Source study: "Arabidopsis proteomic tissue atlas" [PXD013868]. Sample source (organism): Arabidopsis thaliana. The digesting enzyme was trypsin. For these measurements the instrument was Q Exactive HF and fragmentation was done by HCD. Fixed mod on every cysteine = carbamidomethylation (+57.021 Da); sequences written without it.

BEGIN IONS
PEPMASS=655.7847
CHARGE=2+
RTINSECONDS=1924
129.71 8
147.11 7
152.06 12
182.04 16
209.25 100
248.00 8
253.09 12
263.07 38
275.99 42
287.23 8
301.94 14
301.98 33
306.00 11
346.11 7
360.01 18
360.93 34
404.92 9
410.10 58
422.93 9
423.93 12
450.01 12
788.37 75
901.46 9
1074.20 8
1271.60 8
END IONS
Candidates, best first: {"DM[+15.9949]M[+15.9949]LPSQEEAK": "90%"}
Modified residues: oxidation on M2 and oxidation on M3
Formula: C52H87N13O22S2
Calculated monoisotopic mass: 1309.5530 Da
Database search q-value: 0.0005
Ions assigned: 147.11 = y1 | 263.07 = b2 | 410.10 = b3 | 788.37 = y7 | 901.46 = y8